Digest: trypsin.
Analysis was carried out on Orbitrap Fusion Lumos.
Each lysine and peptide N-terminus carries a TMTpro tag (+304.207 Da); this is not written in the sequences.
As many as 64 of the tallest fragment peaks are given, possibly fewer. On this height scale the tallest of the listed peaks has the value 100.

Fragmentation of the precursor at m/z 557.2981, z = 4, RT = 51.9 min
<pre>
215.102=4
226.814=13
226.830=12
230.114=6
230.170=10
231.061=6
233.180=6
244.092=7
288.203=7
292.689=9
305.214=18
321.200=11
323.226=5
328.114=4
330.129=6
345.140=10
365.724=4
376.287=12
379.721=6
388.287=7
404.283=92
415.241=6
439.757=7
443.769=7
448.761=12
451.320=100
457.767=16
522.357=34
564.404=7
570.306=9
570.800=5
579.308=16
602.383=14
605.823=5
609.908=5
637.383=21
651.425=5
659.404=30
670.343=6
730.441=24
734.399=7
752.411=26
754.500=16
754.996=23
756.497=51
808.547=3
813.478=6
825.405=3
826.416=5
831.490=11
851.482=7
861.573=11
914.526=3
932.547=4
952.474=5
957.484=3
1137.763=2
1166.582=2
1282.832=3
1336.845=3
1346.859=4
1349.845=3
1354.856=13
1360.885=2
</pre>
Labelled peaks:
451.320: y1 +K
522.357: y2 +A
637.383: y3 +D
752.411: y4 +D
851.482: y5 +V
1166.582: y8 +DAE
404.283: b1 +V
602.383: b3 +PT
659.404: b4 +G
730.441: b5 +A
831.490: b6 +T
734.399: y4-H2O
813.478: b6-H2O
914.526: b7-H2O
376.287: a1
215.102: int VD
230.114: int TQ
231.061: int DD
244.092: int QD
330.129: int VDD
345.140: int TQD
305.214: intact tag
Likeliest peptide: VPTGATTQDAEVDDAK (99%)
Chemical formula: C82[13C]14H158N20[15N]4O35 | Share of listed intensity explained: 56% | Neutral mass: 2225.163 Da | Stretches of unproven order: P2-T3, T7-Q8, D9-E11